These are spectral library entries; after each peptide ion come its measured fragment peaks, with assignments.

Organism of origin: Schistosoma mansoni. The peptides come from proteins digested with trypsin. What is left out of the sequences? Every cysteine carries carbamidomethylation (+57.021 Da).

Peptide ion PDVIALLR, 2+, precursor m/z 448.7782
70.065,70 <imm. P>
72.081,29 <imm. V>
74.060,5
84.045,11
84.081,17
86.097,100 <imm. L/I>
91.058,15
98.984,21
102.092,8
110.071,17
120.081,40
123.117,9
129.102,18
130.086,7
136.075,21
147.113,10
149.023,19
157.133,5
167.055,7
170.096,6
173.128,6
175.119,23 <y1>
185.092,12 <a2>
201.123,10
208.953,7
210.950,9
213.087,22 <b2>
216.122,6
298.163,5
312.156,5 <b3>
315.176,6
360.029,7
363.024,9
369.248,5
472.324,8 <y4>
585.410,7 <y5>
684.479,7 <y6>
721.044,15
723.044,21
799.503,9 <y7>
Assignment confidence: confident